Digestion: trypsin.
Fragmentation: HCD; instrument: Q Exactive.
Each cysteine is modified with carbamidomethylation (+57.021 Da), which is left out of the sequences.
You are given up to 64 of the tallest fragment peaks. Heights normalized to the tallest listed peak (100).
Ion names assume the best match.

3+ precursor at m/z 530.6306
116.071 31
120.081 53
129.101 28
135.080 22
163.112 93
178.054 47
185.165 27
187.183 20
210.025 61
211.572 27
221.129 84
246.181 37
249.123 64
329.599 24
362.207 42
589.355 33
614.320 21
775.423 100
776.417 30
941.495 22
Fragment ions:
246.181,y2
589.355,y5
775.423,y7
249.123,b2
362.207,b3
129.101,y1-H2O
221.129,a2
120.081,imm. F
Interpretation: TFLVGPTVGETIEVK, 90%
PTMs: none | Chemical formula: C73H120N16O23 | Calculated monoisotopic mass: 1588.8712 Da | Precursor error: -0.8 ppm | Intensity explained: 51%